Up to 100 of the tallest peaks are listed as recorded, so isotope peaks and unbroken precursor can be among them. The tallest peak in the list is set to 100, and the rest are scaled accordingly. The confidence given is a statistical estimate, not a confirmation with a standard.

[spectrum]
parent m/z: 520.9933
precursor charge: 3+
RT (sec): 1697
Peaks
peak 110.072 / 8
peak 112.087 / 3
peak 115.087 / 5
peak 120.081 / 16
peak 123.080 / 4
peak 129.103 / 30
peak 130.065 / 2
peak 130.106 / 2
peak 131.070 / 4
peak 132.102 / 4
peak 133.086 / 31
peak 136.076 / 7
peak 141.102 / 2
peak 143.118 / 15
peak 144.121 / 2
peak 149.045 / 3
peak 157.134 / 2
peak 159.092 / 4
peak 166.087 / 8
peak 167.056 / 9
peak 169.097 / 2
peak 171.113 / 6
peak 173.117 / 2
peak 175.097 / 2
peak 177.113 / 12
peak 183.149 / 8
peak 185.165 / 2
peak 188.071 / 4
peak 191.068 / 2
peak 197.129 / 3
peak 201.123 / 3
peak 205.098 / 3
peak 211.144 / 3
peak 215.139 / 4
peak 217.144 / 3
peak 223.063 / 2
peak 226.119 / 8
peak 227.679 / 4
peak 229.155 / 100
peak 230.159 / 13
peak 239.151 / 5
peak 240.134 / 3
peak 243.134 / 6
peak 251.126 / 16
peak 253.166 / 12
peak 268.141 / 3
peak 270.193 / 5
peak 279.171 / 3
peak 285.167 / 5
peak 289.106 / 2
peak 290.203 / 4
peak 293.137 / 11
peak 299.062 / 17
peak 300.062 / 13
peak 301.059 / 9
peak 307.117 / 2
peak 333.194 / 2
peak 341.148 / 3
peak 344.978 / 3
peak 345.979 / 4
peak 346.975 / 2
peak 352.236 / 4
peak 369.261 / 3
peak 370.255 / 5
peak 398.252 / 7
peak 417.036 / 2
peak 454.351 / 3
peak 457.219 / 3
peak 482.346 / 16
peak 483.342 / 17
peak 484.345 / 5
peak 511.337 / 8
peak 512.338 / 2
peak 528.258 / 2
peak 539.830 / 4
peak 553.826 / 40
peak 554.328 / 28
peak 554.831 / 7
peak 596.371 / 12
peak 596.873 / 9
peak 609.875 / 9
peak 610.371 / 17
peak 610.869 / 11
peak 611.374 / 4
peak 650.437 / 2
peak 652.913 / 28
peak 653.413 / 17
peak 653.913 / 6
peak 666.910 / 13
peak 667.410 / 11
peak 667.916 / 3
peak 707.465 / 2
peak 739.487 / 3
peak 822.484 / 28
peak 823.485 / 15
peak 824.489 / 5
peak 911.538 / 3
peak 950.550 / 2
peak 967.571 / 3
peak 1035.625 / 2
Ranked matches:
* LRVLPAGDQRLLPL (0.99)
Mods: none | Calculated monoisotopic mass: 1559.9511 Da | Error: +4.4 ppm | Bonds covered: 12 of 13 | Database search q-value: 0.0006 | Species: Nitrospira moscoviensis | Residues the ladder does not order: L1-R2
Ion assignments:
112.087	imm. R-NH3
132.102	y1
211.144	y2-H2O
226.119	internal PAG
229.155	y2
230.159	y2 isotope
253.166	b2-NH3
270.193	b2
290.203	b5++
341.148	internal PAGD
352.236	b3-NH3
369.261	b3
398.252	internal QRL
454.351	a4
457.219	internal GDQR
482.346	b4
511.337	internal QRLL
512.338	internal QRLL isotope
553.826	b10++
554.328	b10++ isotope
554.831	b10++ 2nd isotope
610.371	b11++
610.869	b11++ isotope
611.374	b11++ 2nd isotope
650.437	b6
666.910	b12++
667.410	b12++ isotope
667.916	b12++ 2nd isotope
707.465	b7
739.487	y6
822.484	b8
823.485	b8 isotope
824.489	b8 2nd isotope
911.538	y8
950.550	b9

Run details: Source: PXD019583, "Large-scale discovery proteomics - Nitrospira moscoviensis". The analysed material came from Nitrospira moscoviensis. The sample: strain: M-1; genome: NZ_CP011801.1; material: cells; medium: NOB mineral salts medium with nitrite; setting: membrane bioreactor, steady state; extract: membrane protein fraction (DDM solubilised). Proteins were cut into peptides with chymotrypsin. Acquired on Q Exactive.